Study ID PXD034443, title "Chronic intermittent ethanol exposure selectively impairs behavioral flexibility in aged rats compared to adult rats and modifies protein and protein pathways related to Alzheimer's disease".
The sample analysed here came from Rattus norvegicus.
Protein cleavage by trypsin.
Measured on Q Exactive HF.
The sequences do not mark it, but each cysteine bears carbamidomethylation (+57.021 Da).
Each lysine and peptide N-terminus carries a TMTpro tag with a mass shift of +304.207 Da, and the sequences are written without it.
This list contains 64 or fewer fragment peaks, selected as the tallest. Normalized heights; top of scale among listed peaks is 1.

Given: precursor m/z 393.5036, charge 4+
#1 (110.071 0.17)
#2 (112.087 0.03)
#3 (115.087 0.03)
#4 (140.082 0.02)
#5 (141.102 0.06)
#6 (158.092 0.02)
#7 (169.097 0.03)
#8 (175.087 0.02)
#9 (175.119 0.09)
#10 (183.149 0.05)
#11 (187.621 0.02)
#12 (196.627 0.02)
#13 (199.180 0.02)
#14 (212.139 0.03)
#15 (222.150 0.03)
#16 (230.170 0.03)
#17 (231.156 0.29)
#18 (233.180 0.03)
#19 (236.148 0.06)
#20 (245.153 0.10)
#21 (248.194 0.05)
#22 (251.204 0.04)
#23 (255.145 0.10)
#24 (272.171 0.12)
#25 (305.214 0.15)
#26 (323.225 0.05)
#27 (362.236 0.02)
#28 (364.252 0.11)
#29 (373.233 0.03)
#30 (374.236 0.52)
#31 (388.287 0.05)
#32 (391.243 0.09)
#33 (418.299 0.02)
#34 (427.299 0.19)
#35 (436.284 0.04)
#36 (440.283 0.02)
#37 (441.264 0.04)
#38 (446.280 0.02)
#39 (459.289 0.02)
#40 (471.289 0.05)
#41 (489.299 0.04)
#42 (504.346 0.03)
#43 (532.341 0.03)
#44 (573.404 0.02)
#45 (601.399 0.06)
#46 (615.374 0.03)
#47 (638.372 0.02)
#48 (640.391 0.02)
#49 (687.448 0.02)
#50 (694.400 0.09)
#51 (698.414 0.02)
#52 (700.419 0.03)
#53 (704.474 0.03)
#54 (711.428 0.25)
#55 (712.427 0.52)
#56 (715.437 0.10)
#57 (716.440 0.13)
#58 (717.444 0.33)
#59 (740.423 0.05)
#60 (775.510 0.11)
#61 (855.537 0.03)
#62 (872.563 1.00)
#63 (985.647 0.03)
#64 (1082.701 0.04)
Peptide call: SPPIPAKPR (confidence 99%)
Modifications: only the fixed ones; Molecular formula: C60[13C]14H125N15[15N]4O17; Monoisotopic mass: 1569.9852 Da; Precursor error: +0.1 ppm; Measured neutral mass: 1569.985 Da
Peak identities:
175.119: y1 +R
272.171: y2 +P
704.474: y3 +K
775.510: y4 +A
872.563: y5 +P
985.647: y6 +I
1082.701: y7 +P
489.299: b2 +SP
158.092: y1-NH3
255.145: y2-NH3
687.448: y3-NH3
855.537: y5-NH3
471.289: b2-H2O
364.252: a1
601.399: internal PAK
112.087: imm. R-NH3
305.214: tag ion